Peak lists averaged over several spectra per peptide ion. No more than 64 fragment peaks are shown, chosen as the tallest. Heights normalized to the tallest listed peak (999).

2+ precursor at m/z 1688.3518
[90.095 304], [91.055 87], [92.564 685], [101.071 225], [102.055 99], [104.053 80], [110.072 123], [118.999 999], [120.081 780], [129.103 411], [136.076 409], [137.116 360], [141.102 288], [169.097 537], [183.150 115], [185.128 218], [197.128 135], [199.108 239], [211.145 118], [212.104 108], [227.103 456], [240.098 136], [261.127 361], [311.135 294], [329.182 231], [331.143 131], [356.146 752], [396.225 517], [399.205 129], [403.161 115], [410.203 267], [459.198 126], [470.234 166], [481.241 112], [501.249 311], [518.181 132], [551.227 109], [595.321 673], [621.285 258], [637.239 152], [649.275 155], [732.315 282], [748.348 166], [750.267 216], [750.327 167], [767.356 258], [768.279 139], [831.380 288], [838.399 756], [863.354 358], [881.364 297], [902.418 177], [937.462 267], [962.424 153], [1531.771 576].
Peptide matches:
  MTGGGFGGCIVALIPEELVPAVQQAVAEQYEAK (60%)
Identified fragments:
[90.095 304] (?), [91.055 87] (?), [92.564 685] (?), [101.071 225] (imm. Q), [102.055 99] (imm. E), [104.053 80] (imm. M), [110.072 123] (?), [118.999 999] (?), [120.081 780] (imm. F), [129.103 411] (y1-H2O), [136.076 409] (imm. Y), [137.116 360] (?), [141.102 288] (?), [169.097 537] (?), [183.150 115] (?), [185.128 218] (?), [197.128 135] (?), [199.108 239] (?), [211.145 118] (?), [212.104 108] (?), [227.103 456] (?), [240.098 136] (?), [261.127 361] (?), [311.135 294] (?), [329.182 231] (y3-H2O), [331.143 131] (internal-GGCI), [356.146 752] (internal-PEE), [396.225 517] (internal-PAVQ), [399.205 129] (?), [403.161 115] (?), [410.203 267] (?), [459.198 126] (?), [470.234 166] (?), [481.241 112] (?), [501.249 311] (?), [518.181 132] (?), [551.227 109] (b6), [595.321 673] (internal-PAVQQA), [621.285 258] (y5-NH3), [637.239 152] (?), [649.275 155] (?), [732.315 282] (?), [748.348 166] (?), [750.267 216] (b9-H2O), [750.327 167] (y6-NH3), [767.356 258] (y6), [768.279 139] (b9), [831.380 288] (?), [838.399 756] (y7), [863.354 358] (b10-H2O), [881.364 297] (b10), [902.418 177] (?), [937.462 267] (y8), [962.424 153] (b11-H2O), [1531.771 576] (y14).

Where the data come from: The analysed material came from Escherichia coli. Fragmentation mode: HCD.